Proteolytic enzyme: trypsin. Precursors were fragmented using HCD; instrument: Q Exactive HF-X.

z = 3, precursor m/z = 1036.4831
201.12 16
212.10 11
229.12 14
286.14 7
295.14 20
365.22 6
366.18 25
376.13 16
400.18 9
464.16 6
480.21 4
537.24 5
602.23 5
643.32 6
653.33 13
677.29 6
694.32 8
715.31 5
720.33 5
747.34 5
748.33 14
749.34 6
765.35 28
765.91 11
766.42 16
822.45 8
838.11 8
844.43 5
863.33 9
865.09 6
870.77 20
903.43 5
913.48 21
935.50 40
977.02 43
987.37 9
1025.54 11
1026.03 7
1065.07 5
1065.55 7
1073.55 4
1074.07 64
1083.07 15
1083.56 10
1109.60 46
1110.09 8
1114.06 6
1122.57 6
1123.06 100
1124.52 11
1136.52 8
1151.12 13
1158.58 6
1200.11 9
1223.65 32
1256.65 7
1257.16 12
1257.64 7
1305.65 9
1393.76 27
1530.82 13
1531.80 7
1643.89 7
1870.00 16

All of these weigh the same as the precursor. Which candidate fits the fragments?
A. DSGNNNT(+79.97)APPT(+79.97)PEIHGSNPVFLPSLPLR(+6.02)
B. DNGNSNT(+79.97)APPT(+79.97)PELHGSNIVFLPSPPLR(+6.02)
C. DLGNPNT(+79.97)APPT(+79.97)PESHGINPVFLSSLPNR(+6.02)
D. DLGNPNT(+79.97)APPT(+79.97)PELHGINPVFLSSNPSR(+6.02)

Result: D, DLGNPNT(+79.97)APPT(+79.97)PELHGINPVFLSSNPSR(+6.02). The b and y ion matches total 1 for A, 1 for B, 10 for C and 19 for D.

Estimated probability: 99%
Marked peaks:
- a2, 201.12
- int(NP), 212.10
- b2, 229.12
- b3, 286.14
- y3, 365.22
- int(PPT(+79.97)), 376.13
- b4, 400.18
- int(PNT(+79.97)A), 464.16
- b5-NH3, 480.21
- int(PPT(+79.97)PE), 602.23
- y6, 653.33
- b7-H3PO4, 694.32
- int(PPT(+79.97)PEL), 715.31
- b8-H3PO4, 765.35
- y14++, 765.91
- y7, 766.42
- y15++, 822.45
- b8, 863.33
- y8, 913.48
- y17++, 935.50
- y18-H3PO4++, 977.02
- y19-H3PO4++, 1025.54
- y20-H3PO4++, 1074.07
- y10, 1109.60
- y20-H2O++, 1114.06
- y20++, 1123.06
- y21++, 1158.58
- y22-H3PO4++, 1200.11
- y11, 1223.65
- y24-H3PO4++, 1305.65
- y13, 1393.76
- y14, 1530.82
- y15, 1643.89
- y17, 1870.00